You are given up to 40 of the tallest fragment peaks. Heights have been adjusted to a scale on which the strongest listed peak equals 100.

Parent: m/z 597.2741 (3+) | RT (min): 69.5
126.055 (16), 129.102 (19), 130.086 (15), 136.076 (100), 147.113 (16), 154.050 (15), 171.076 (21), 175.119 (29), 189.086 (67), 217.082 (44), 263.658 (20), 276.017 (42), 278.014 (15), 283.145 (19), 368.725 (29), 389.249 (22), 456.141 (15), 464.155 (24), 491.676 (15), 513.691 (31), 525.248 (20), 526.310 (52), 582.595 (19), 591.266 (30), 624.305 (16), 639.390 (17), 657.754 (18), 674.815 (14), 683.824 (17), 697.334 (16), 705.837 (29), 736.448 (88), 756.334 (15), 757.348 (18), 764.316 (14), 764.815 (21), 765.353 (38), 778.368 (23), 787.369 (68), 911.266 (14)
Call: SEYYSEGTVPLHTLR plus a calcium ion in place of two protons (+37.947 Da), site not determined
Match confidence: 0.90
Protein: Small ribosomal subunit protein uS3 (rpsC, A0ABM5M3U0)
Protein positions: 164-178
Taxon: Bacillus atrophaeus
Peaks accounted for: {"175.12": "y1", "389.25": "y3", "526.31": "y4", "263.66": "y4^2", "639.39": "y5", "736.45": "y6", "368.73": "y6^2", "624.31": "y11^2", "705.84": "y12^2", "787.37": "y13^2", "525.25": "y13^3", "217.08": "b2", "778.37": "y13-H2O^2", "189.09": "a2", "591.27": "precursor-H2O^3", "136.08": "Y immonium"}

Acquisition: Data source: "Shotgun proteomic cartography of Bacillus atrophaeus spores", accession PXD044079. The sample originates from Bacillus atrophaeus ATCC 9372. Conditions of this sample: strain: ATCC 9372; material: spores; extract: SDS-PAGE single band, trypsin digest. Digestion enzyme: trypsin. The mass spectrometer used for acquisition was Q Exactive HF.